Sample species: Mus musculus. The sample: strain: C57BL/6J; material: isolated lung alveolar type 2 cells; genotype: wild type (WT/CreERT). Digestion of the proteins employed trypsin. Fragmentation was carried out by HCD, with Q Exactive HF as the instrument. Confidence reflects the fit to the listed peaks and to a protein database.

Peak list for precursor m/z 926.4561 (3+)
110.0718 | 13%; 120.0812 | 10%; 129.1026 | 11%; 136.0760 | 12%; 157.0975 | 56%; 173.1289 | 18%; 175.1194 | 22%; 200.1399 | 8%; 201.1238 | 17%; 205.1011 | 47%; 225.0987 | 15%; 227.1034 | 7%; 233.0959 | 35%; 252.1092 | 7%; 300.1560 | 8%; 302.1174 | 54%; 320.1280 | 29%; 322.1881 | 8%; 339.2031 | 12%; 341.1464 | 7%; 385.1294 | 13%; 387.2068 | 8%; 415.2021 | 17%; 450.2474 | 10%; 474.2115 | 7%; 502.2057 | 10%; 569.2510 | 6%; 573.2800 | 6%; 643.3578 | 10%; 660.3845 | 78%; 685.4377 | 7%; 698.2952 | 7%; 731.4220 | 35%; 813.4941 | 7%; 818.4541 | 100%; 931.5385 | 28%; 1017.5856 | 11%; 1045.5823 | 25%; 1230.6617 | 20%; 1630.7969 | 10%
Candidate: TMSIVSYNHLGNNDGQNLSAPLQFR via the M+1 peak, probability 80% or TMSIVSYN(deam)HLGNNDGQNLSAPLQFR, probability 10%
From protein: Inositol-3-phosphate synthase 1 (Isyna1, Q9JHU9)
Peak assignments for the first candidate: y7+ = 818.4541; y5+ = 660.3845; b3-H2O+ = 302.1174; a2+ = 205.1011; y6+ = 731.4220; b2+ = 233.0959; b3+ = 320.1280; y8+ = 931.5385; y9+ = 1045.5823; y1+ = 175.1194; y11+ = 1230.6617; int SI-CO = 173.1289; b4-H2O+ = 415.2021; int SI = 201.1238; Imm-H = 110.0718; Imm-Y = 136.0760; int PLQ = 339.2031; y15+ = 1630.7969; y3+ = 450.2474; y5-NH3+ = 643.3578; Imm-F = 120.0812; int SYNH = 502.2057; y2+ = 322.1881; int NH = 252.1092